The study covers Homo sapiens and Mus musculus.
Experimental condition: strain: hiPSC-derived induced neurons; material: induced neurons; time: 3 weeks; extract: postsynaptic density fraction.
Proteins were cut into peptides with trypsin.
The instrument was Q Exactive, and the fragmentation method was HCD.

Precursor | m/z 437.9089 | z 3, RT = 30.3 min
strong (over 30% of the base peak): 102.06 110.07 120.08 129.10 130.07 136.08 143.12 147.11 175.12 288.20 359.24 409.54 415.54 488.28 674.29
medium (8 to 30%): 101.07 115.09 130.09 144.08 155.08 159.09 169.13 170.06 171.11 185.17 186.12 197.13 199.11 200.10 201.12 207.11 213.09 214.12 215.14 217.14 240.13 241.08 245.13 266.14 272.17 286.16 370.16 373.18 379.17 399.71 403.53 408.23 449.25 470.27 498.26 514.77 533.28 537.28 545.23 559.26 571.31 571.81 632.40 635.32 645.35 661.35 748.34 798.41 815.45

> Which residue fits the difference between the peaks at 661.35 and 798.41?
They sit 137.06 apart, and that matches histidine (H) (residue mass 137.06).

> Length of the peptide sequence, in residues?
It contains 12 residues.

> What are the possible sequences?
  AVLMVHDTVAQK, 0.99

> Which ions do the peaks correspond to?
147.11 → y1 +K
661.35 → y6
798.41 → y7 +H
399.71 → y7²⁺
449.25 → y8²⁺ +V
514.77 → y9²⁺ +M
571.31 → y10²⁺ +L
171.11 → b2 +AV
129.10 → y1-H2O
130.09 → y1-NH3
143.12 → a2
101.07 → Q immonium
110.07 → H immonium

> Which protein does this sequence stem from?
MAGUK p55 subfamily member 3 (MPP3, Q13368, Homo sapiens), residues 102 to 113 (shared; other genes: 1).

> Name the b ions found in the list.
b2.

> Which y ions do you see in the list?
y1, y6, y7, y8, y9 and y10.